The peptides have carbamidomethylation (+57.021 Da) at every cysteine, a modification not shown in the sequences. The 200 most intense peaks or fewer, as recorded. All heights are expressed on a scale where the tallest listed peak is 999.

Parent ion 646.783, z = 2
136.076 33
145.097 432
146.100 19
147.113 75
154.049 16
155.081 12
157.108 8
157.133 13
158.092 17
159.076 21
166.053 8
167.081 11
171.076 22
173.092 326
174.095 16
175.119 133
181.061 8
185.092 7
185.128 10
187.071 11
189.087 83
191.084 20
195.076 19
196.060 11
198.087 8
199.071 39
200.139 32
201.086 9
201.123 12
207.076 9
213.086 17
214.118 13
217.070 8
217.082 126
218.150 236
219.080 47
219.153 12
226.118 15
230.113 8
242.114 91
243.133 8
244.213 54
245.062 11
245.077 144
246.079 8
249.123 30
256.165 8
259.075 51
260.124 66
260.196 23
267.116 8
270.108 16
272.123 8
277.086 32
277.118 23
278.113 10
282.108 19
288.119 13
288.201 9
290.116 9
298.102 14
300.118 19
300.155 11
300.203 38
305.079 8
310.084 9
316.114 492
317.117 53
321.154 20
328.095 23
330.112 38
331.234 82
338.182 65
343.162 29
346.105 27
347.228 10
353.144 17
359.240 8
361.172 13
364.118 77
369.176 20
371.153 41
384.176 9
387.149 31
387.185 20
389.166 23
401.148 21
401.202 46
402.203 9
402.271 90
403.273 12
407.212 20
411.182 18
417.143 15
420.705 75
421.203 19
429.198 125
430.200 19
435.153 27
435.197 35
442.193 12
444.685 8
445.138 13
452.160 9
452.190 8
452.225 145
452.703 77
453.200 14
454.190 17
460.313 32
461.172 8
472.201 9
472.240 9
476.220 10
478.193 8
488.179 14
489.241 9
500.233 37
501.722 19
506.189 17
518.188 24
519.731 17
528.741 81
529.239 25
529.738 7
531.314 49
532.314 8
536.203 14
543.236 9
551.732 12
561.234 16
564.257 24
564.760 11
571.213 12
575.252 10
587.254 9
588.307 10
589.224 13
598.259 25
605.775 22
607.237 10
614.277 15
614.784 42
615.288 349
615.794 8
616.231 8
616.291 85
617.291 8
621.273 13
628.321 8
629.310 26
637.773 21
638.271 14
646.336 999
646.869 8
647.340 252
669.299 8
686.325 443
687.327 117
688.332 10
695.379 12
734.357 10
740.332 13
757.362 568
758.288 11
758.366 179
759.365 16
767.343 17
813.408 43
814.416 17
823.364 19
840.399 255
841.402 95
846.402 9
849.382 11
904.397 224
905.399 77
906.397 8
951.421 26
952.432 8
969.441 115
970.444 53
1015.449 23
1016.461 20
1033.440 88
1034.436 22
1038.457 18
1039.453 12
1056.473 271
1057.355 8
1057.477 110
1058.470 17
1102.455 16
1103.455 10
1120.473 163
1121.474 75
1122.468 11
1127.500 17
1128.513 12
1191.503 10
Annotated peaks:
175.119  y1
338.182  y2
452.225  y3
615.288  y4
686.325  y5
757.362  y6
904.397  y7
452.703  y7^2
1033.440  y8
1120.473  y9
1191.503  y10
173.092  b2
260.124  b3
389.166  b4
536.203  b5
607.237  b6
157.108  y1-18
158.092  y1-17
321.154  y2-17
435.197  y3-17
598.259  y4-17
669.299  y5-17
740.332  y6-17
840.399  y7-64
420.705  y7-64^2
969.441  y8-64
1056.473  y9-64
1102.455  y9-18
551.732  y9-18^2
587.254  y10-18^2
155.081  b2-18
242.114  b3-18
371.153  b4-18
472.201  b5-64
518.188  b5-18
589.224  b6-18
614.277  b7-64
145.097  a2
361.172  a4
614.784  p-64^2
637.773  p-18^2
159.076  internal AS
189.087  internal SE-28
191.084  internal M[+15.9949]A-28
199.071  internal SE-18
217.082  internal SE
219.080  internal M[+15.9949]A
259.075  internal EM[+15.9949]-18
270.108  internal ASE-18
277.086  internal EM[+15.9949]
278.113  internal YN
288.119  internal ASE
290.116  internal M[+15.9949]AA
346.105  internal SEM[+15.9949]-18
364.118  internal SEM[+15.9949]
435.153  internal ASEM[+15.9949]
136.076  Y immonium
146.100  a2+i
174.095  b2+i
421.203  y7-64^2+i
453.200  y7^2+i
616.291  y4+i
617.291  y4+2i
638.271  p-18^2+i
687.327  y5+i
688.332  y5+2i
758.366  y6+i
759.365  y6+2i
841.402  y7-64+i
905.399  y7+i
906.397  y7+2i
970.444  y8-64+i
1034.436  y8+i
1057.477  y9-64+i
1103.455  y9-18+i
1121.474  y9+i
1122.468  y9+2i
Top candidate: TASEM[+15.9949]AAYNYR (0.99)
Modified residues: oxidation on M5
Theoretical neutral mass: 1291.5503 Da
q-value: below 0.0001
Stretches of unproven order: none

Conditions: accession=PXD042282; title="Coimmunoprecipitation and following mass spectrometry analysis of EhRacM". Sample source (organism): Entamoeba histolytica HM-1:IMSS. The sample: strain: HM-1:IMSS; material: trophozoites; genotype: empty vector (pEhEx-HA mock); treatment: DSP crosslinking; medium: BIS medium; extract: anti-HA co-immunoprecipitation eluate. The proteins underwent trypsin digestion. Data acquired on Orbitrap Fusion Lumos.